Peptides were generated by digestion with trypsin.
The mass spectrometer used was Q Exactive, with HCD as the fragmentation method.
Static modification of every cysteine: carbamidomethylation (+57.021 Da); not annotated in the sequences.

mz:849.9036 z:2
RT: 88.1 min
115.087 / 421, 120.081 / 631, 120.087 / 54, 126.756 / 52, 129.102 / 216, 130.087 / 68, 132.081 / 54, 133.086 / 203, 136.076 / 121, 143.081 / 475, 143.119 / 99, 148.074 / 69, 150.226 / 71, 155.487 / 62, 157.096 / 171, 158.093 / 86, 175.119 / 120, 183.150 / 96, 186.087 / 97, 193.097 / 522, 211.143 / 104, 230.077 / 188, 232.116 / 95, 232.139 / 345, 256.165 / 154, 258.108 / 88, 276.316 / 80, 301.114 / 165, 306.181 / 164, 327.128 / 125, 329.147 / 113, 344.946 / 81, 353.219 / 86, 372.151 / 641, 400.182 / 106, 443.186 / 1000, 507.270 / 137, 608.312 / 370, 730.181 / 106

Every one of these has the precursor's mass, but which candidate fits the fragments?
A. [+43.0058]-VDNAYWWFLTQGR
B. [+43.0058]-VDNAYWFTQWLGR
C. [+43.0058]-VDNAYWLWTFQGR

Selected: C, [+43.0058]-VDNAYWLWTFQGR. Ion matches (b and y): 6 for A, 6 for B and 8 for C.

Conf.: 0.90
Fragment annotation: 115.087 a1; 120.081 imm F; 136.076 imm Y; 143.081 b1; 158.093 y1-NH3; 175.119 y1; 186.087 int. NA; 230.077 int. DN; 232.139 y2; 258.108 b2; 301.114 int. DNA; 372.151 b3; 443.186 b4; 507.270 y4; 608.312 y5